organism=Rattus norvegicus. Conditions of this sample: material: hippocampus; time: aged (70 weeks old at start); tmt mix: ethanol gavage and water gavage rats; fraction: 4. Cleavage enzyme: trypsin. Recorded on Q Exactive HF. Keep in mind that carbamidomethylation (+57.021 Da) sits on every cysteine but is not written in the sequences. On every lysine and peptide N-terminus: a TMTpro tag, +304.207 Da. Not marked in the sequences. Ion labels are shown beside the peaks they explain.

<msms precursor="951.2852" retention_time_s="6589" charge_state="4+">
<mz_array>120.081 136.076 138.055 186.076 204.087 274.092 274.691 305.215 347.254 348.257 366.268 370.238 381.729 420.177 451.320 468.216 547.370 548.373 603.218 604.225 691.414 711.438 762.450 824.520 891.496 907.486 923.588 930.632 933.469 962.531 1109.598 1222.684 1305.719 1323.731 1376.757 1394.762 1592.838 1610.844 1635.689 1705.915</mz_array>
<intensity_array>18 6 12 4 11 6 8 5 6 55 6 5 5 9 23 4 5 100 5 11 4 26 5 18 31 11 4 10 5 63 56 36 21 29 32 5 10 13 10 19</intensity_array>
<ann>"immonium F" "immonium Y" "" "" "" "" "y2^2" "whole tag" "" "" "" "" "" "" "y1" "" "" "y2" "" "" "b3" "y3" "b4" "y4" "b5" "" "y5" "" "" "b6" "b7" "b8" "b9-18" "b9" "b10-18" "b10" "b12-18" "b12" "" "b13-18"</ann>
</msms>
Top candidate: ICLAEAFLTADTILTTLQNVSEGLVLYPK
Confidence: 99%
Molecular formula: C161[13C]14H287N35[15N]4O51S; Calculated mass: 3801.1135 Da; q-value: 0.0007; Protein: Adenylosuccinate lyase (Adsl, A6HSY1); Location: 339-367; Organism: Rattus norvegicus